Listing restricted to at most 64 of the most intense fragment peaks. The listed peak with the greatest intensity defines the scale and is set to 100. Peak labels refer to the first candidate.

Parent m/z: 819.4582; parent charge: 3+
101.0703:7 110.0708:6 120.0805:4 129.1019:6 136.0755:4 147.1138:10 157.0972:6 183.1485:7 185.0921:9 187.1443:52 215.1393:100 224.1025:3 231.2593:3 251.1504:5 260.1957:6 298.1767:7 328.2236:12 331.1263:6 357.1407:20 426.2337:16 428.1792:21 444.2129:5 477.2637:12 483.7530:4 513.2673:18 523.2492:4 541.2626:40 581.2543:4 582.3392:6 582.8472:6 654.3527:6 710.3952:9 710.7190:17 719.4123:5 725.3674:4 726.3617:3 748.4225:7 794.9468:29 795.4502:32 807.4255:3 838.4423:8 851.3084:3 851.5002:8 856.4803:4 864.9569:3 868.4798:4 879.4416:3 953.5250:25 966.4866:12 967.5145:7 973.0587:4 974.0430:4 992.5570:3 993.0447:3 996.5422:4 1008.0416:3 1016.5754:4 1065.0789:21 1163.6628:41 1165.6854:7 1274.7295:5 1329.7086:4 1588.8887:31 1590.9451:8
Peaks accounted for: 147.1138: y1 +K, 260.1957: y2 +L, 187.1443: y3++ +I, 719.4123: y6 +C[Carbamidomethyl]SV, 856.4803: y7 +H, 953.5250: y8 +P, 477.2637: y8++, 1163.6628: y10 +PL, 582.3392: y10++, 1588.8887: y14, 794.9468: y14++, 851.5002: y15++ +L, 1065.0789: y20++, 215.1393: b2 +TL, 328.2236: b3 +L, 868.4798: b9, 129.1019: y1-H2O, 1008.0416: y19-NH3++, 157.0972: PS-CO internal, 185.0921: PS internal, 298.1767: LPS internal, 331.1263: SGDA internal, 357.1407: PSGD internal, 426.2337: PSLQ internal, 428.1792: PSGDA internal, 541.2626: PSGDAL internal, 581.2543: PHC[Carbamidomethyl]SV internal, 101.0703: immonium Q, 110.0708: immonium H, 795.4502: y14++ isotope
Top hit: TLLPSGDALPSLQPLPHC[Carbamidomethyl]SVILK (confidence 99%)
PTMs: carbamidomethylation on C18
Chemical formula: C111H186N28O32S
Calculated monoisotopic mass: 2455.3509 Da
Share of listed intensity explained: 74%
Cleavages seen: 11 of 22
Protein match: Steroid 21-hydroxylase (CYP21A2, P08686)
Position in protein: 451-473
Organism: Homo sapiens
Residues the ladder does not order: T1-L2, P4-A8, P10-Q13, P14-L15, C18-V20

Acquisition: The sample derives from Homo sapiens. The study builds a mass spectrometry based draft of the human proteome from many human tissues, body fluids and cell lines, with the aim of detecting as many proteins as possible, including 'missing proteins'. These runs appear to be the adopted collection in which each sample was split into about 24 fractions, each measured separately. Fragmentation = HCD.